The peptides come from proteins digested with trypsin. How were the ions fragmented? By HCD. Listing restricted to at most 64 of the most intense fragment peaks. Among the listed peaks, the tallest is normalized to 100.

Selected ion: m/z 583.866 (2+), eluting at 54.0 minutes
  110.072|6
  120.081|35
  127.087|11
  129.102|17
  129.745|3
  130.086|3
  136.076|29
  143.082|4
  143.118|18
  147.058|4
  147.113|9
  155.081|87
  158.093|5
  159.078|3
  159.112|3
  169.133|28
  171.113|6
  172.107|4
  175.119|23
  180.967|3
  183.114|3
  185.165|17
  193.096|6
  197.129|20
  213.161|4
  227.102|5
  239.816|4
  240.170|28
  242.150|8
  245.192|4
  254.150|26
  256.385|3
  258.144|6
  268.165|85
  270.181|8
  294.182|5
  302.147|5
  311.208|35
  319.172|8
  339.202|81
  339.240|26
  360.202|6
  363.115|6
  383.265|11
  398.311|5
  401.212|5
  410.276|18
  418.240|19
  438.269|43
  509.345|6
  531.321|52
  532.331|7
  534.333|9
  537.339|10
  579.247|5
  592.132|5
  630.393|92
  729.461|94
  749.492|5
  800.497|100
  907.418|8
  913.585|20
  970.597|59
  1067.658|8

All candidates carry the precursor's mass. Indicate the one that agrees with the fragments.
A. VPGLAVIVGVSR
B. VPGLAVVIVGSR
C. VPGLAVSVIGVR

The peptide is VPGLAVVIVGSR (B). Count of matched b and y ions: 14 for A, 16 for B and 12 for C.

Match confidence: near certain, 99%
Fragment annotation:
internal PG-CO	127.087
internal GL-CO	143.118
internal PG	155.081
y1-NH3	158.093
a2	169.133
internal GL	171.113
y1	175.119
internal VI-CO	185.165
b2	197.129
internal VI	213.161
internal GLA	242.150
b3	254.150
internal PGL	268.165
internal AVV	270.181
y3-NH3	302.147
y3	319.172
internal PGLA	339.202
internal LAVV	383.265
y4-NH3	401.212
a5	410.276
y4	418.240
b5	438.269
a6	509.345
y5	531.321
y11^2	534.333
b6	537.339
y6	630.393
y7	729.461
b8	749.492
y8	800.497
y9	913.585
y10	970.597
y11	1067.658